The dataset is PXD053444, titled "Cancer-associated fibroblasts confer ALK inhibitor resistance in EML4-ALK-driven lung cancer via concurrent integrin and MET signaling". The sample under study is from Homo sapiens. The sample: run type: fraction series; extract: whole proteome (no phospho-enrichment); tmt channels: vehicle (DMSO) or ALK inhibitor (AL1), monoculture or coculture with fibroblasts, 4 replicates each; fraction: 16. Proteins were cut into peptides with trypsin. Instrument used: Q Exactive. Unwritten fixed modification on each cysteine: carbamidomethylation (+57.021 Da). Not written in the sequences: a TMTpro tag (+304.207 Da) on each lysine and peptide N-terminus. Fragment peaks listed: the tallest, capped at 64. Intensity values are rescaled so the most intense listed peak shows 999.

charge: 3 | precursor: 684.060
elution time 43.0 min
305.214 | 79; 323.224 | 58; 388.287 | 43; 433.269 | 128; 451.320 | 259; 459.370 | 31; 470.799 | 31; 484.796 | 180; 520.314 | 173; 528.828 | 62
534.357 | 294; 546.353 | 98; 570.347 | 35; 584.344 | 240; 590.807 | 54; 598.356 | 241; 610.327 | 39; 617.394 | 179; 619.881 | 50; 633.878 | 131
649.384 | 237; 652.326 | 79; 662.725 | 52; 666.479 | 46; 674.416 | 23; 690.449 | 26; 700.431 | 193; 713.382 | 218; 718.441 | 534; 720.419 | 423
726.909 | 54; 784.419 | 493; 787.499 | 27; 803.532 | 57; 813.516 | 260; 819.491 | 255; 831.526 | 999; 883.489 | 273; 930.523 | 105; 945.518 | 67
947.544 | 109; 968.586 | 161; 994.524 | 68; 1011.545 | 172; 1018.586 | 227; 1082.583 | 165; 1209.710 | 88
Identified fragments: whole tag (305.214), b_1 (433.269), y_1 (451.320), b_6(2+) (484.796), b_7(2+) (520.314), y_2-CH4SO (534.357), b_2 (546.353), b_8(2+) (584.344), y_2 (598.356), y_8(2+) (610.327), b_3 (617.394), b_9(2+) (633.878), y_3-CH4SO (649.384), precursor-CH4SO(3+) (662.725), a_4 (690.449), b_4-H2O (700.431), y_3 (713.382), b_4 (718.441), y_4-CH4SO (720.419), b_11(2+) (726.909), y_4 (784.419), a_5 (803.532), b_5-H2O (813.516), y_5-CH4SO (819.491), b_5 (831.526), y_5 (883.489), y_6-CH4SO (947.544), b_6 (968.586), y_6-NH3 (994.524), y_6 (1011.545), y_7-CH4SO (1018.586), y_7 (1082.583)
Sequence: QIATLHAQVADM(ox)K - almost certain
Modifications: oxidation on M12
Calculated monoisotopic mass: 2049.1538 Da
Cleavages seen: 12 of 12
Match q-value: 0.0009
Protein: Myosin-9 (MYH9, P35579)
Location: 1358-1370
Measured neutral mass: 2049.158 Da